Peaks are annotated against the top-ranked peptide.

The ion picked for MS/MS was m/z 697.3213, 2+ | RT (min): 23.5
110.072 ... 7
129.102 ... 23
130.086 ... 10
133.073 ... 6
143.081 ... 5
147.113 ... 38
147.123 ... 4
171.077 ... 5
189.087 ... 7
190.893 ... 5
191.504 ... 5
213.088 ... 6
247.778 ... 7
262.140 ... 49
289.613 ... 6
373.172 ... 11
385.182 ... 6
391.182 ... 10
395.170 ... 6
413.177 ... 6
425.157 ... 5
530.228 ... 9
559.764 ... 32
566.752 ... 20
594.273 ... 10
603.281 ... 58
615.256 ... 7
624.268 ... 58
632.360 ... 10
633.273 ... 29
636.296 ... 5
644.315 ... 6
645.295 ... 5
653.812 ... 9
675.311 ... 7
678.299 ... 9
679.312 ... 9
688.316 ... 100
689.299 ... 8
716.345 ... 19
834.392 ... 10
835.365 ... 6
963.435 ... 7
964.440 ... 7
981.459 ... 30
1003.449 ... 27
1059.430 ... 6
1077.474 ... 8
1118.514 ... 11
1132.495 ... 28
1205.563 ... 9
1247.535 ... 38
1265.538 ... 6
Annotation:
147.113,y1
262.140,y2
391.182,y3
678.299,y6
834.392,y7
981.459,y8
1118.514,y9
559.764,y9^2
1205.563,y10
603.281,y10^2
653.812,y11^2
189.087,b2
413.177,b4
716.345,b6
1003.449,b9
1132.495,b10
566.752,b10^2
1247.535,b11
624.268,b11^2
129.102,y1-H2O
130.086,y1-NH3
373.172,y3-H2O
963.435,y8-H2O
964.440,y8-NH3
594.273,y10-H2O^2
645.295,y11-NH3^2
171.077,b2-H2O
395.170,b4-H2O
615.256,b11-H2O^2
385.182,a4
688.316,p-H2O^2
110.072,imm. H
Candidates, best first:
  STSHFRTGEEDK (99%)
Modified residues: none
Mass error: +0.8 ppm
Intensity explained: 81%
From protein: Small acidic protein (SMAP, O00193)
Residues: 63-74
Taxon: Homo sapiens
Stretches of unproven order: T7-E9

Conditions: Sample organism: Homo sapiens. Recorded for this sample: material: colorectal tissue, microdissected cells (FFPE); clinical group: adenoma. Protein digestion was performed with trypsin. The fragmentation method was HCD.